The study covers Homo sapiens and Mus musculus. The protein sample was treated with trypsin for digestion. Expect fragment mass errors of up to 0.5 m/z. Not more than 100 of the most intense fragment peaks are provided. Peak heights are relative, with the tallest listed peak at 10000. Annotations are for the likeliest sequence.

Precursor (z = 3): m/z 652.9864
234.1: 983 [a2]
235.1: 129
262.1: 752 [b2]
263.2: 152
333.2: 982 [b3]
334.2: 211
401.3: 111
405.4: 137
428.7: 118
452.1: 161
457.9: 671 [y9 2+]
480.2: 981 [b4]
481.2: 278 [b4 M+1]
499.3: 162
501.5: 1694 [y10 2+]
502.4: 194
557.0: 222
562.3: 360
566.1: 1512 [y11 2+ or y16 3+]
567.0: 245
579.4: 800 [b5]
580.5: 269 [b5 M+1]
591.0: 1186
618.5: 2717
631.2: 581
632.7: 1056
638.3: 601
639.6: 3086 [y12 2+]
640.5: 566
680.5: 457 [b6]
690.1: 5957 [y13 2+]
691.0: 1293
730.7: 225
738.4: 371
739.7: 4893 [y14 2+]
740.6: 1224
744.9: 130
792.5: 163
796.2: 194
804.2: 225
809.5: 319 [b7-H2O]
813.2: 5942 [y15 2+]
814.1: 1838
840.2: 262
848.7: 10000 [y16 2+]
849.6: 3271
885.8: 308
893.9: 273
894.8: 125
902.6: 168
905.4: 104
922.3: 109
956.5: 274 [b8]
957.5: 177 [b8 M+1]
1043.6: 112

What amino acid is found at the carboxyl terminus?
That is arginine (R).

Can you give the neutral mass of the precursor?
The value is 1955.937 Da, the product of (m/z − 1.00728) and 3.

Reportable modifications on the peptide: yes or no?
The answer is yes: carbamidomethylation on the N-terminus.

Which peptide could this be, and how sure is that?
1) (+57.02)-GFAFVTFESPADAKDAAR | 0.85
2) anything else | 0.15

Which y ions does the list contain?
y9, y10, y12, y13, y14, y15 and y16.

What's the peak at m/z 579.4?
The peak at m/z 579.4 is b5: the first 5 residues (GFAFV), charge 1+.

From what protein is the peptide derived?
RNA-binding motif protein, X chromosome (RBMX, P38159, Homo sapiens), residues 50 to 67 (not unique: other genes encoding it, 4).

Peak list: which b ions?
b2, b3, b4, b5, b6 and b8.